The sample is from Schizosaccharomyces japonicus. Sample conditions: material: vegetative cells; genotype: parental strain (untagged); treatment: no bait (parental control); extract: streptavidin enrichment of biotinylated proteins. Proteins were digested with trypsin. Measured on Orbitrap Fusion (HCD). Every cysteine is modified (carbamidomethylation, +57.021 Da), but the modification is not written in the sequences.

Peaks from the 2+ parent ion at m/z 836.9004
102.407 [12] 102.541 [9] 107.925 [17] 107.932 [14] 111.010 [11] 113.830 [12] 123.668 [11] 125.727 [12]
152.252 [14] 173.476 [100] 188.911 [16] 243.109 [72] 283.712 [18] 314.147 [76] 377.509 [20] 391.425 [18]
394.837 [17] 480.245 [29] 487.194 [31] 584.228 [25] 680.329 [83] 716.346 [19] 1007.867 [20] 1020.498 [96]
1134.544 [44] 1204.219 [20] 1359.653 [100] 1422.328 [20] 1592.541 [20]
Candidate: NQAPQNPENTVFDAK
Conf.: 0.90
Formula: C71H109N21O26 | Explained intensity: 52% | Bonds covered: 5 of 14 | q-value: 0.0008 | Source protein: Endoplasmic reticulum chaperone BIP (bip1, B6JWL3) | Position in protein: 88-102 | Protein's organism: Schizosaccharomyces japonicus | Order taken from the database: N1-Q2, P4-Q5, P7-V11, F12-K15
Peak identities:
102.407 [12][n/a] 102.541 [9][n/a] 107.925 [17][n/a] 107.932 [14][n/a] 111.010 [11][n/a] 113.830 [12][n/a] 123.668 [11][n/a] 125.727 [12][n/a]
152.252 [14][n/a] 173.476 [100][n/a] 188.911 [16][n/a] 243.109 [72][b2] 283.712 [18][n/a] 314.147 [76][b3] 377.509 [20][n/a] 391.425 [18][n/a]
394.837 [17][n/a] 480.245 [29][y4] 487.194 [31][n/a] 584.228 [25][n/a] 680.329 [83][y12^2+] 716.346 [19][n/a] 1007.867 [20][n/a] 1020.498 [96][y9]
1134.544 [44][y10] 1204.219 [20][n/a] 1359.653 [100][y12] 1422.328 [20][n/a] 1592.541 [20][n/a]